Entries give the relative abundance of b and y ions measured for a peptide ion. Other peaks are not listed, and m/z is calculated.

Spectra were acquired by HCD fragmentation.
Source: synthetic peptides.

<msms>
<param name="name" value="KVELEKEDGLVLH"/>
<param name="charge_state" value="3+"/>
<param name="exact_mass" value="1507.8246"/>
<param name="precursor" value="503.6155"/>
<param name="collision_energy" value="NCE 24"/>
<peak_mz>156.077 228.171 269.161 357.213 364.221 368.229 391.706 428.742 455.753 470.297 481.313 486.256 514.767 520.275 538.335 571.309 576.817 599.340 620.843 641.338 653.362 677.385 690.872 727.435 782.404 910.499</peak_mz>
<intensity>84 9 19 7 2 15 4 22 9 6 4 34 3 7 25 8 17 19 21 86 24 34 100 10 15 2</intensity>
<label>"y1" "b2" "y2" "b3" "b6++" "y3" "y7++" "b7++" "y8++" "b4" "y4" "b8++" "b9++" "y9++" "y5" "b10++" "y10++" "b5" "b11++" "y11++" "y6" "b12++" "y12++" "b6" "y7" "y8"</label>
</msms>

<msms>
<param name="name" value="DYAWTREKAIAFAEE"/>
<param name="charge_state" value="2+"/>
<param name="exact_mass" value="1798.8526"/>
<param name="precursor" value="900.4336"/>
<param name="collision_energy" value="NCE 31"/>
<peak_mz>148.060 277.103 279.098 348.140 350.135 495.209 536.214 561.272 566.246 617.814 637.262 653.333 679.330 725.870 726.867 750.367 761.388 762.386 793.363 826.907 842.920 878.462 922.405 1050.500 1121.537 1163.605 1234.621 1264.653 1305.659 1450.733 1452.727 1521.770 1523.764</peak_mz>
<intensity>17 38 100 42 67 26 12 23 18 14 4 9 6 14 20 4 11 17 18 26 21 4 22 34 41 4 77 12 61 8 19 4 9</intensity>
<label>"y1" "y2" "b2" "y3" "b3" "y4" "b4" "b9++" "y5" "b10++" "b5" "b11++" "y6" "y12++" "b12++" "y7" "y13++" "b13++" "b6" "b14++" "y14++" "y8" "b7" "b8" "b9" "y10" "b10" "y11" "b11" "y12" "b12" "y13" "b13"</label>
</msms>

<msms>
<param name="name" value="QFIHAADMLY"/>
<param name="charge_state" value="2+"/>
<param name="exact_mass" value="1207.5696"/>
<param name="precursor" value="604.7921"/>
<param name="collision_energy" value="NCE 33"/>
<peak_mz>182.081 276.134 295.165 389.218 392.193 457.713 526.277 597.314 668.352 783.378 914.419 1027.503</peak_mz>
<intensity>100 4 26 4 22 3 11 15 10 90 86 13</intensity>
<label>"y1" "b2" "y2" "b3" "b7++" "b8++" "b4" "b5" "b6" "b7" "b8" "b9"</label>
</msms>

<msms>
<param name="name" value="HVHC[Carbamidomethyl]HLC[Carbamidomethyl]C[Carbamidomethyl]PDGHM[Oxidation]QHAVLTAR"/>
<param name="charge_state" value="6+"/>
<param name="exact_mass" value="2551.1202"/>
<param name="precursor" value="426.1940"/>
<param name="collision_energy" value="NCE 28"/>
<peak_mz>175.119 230.648 237.135 246.156 336.145 347.204 374.194 384.230 392.687 393.873 412.880 451.223 460.288 472.703 483.574 552.718 553.213 559.356 590.306 618.817 630.393 641.585 658.758 665.264 676.330 698.287</peak_mz>
<intensity>31 8 17 26 31 80 6 9 25 10 11 8 100 52 55 14 13 43 15 12 26 20 8 15 10 14</intensity>
<label>"y1" "y4++" "b2" "y2" "b5++" "y3" "b3" "y7++" "b6++" "y10+++" "y11+++" "y12+++" "y4" "b7++" "y13+++" "b8++" "b13+++" "y5" "y10++" "y11++" "y6" "b15+++" "b10++" "b16+++" "y12++" "b17+++"</label>
</msms>

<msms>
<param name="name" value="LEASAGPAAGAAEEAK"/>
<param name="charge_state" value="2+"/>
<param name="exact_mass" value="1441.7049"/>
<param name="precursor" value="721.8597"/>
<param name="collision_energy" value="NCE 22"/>
<peak_mz>147.113 218.150 243.134 314.171 347.193 401.203 457.733 472.240 476.235 486.243 521.762 529.262 547.272 565.278 600.796 618.309 665.318 675.331 697.352 746.368 768.389 817.405 896.447 914.458 971.479 1042.516 1129.548 1200.585</peak_mz>
<intensity>19 17 55 36 6 21 13 32 6 11 7 35 8 10 67 7 24 50 18 30 24 10 10 100 100 31 39 29</intensity>
<label>"y1" "y2" "b2" "b3" "y3" "b4" "y10++" "b5" "y4" "y11++" "y12++" "b6" "y5" "y13++" "y14++" "y6" "y15++" "y7" "b8" "y8" "b9" "y9" "b11" "y10" "y11" "y12" "y13" "y14"</label>
</msms>

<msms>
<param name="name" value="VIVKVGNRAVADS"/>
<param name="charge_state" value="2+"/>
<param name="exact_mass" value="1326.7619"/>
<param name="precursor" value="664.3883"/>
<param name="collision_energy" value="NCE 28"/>
<peak_mz>106.050 213.160 221.077 292.114 312.228 391.182 433.782 440.323 462.219 469.301 508.778 518.835 539.392 554.353 558.312 596.413 611.867 614.854 618.321 732.363 789.385 866.557 888.453 937.594 1016.548 1036.663 1107.700 1115.617</peak_mz>
<intensity>1 79 6 3 24 2 2 12 1 7 54 39 32 24 100 4 93 16 3 8 75 2 73 3 41 5 2 30</intensity>
<label>"y1" "b2" "y2" "y3" "b3" "y4" "b8++" "b4" "y5" "b9++" "y10++" "b10++" "b5" "b11++" "y11++" "b6" "b12++" "y12++" "y6" "y7" "y8" "b8" "y9" "b9" "y10" "b10" "b11" "y11"</label>
</msms>

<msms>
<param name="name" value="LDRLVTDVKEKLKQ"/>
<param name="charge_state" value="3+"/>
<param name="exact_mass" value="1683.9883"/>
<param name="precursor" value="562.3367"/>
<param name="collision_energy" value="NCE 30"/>
<peak_mz>147.076 229.118 275.171 323.200 349.713 385.219 387.248 388.255 407.227 436.782 456.761 494.295 498.303 516.350 520.809 544.819 585.330 594.353 597.372 645.393 649.377 650.895 698.420 705.919 769.967 773.488 786.459 813.446 872.556 912.515 987.583 1040.610 1169.652 1297.747</peak_mz>
<intensity>49 1 9 1 1 2 23 5 5 100 1 1 2 7 1 2 11 1 7 27 9 1 2 20 27 12 1 89 1 16 1 2 1 1</intensity>
<label>"y1" "b2" "y2" "y5++" "b6++" "b3" "y6++" "y3" "b7++" "y7++" "b8++" "y8++" "b4" "y4" "b9++" "y9++" "b10++" "y10++" "b5" "y5" "b11++" "y11++" "b6" "b12++" "b13++" "y6" "y13++" "b7" "y7" "b8" "y8" "b9" "b10" "b11"</label>
</msms>